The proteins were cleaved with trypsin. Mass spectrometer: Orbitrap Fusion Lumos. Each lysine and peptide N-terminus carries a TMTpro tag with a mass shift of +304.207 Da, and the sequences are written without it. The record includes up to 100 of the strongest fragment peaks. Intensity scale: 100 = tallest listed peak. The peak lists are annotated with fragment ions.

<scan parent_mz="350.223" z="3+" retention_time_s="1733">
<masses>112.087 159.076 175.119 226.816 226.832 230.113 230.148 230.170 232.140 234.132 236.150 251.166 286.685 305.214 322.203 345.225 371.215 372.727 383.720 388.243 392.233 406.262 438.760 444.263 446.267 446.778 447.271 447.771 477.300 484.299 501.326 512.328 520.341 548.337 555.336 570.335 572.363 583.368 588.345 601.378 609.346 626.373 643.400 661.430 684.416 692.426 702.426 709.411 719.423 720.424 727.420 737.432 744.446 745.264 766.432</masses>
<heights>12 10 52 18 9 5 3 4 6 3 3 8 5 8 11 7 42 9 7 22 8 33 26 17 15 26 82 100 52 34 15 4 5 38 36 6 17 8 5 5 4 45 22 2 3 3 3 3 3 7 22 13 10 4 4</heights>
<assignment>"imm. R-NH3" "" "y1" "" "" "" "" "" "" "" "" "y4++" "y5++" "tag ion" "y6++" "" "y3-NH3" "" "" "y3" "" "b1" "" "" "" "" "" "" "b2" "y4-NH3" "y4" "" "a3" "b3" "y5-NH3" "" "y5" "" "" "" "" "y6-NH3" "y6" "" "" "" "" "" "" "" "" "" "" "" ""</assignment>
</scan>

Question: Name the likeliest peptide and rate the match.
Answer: TAALGRR
Reliability: 99%

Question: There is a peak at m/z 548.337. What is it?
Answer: m/z 548.337 represents b3, namely the first 3 residues (TAA), charge 1+.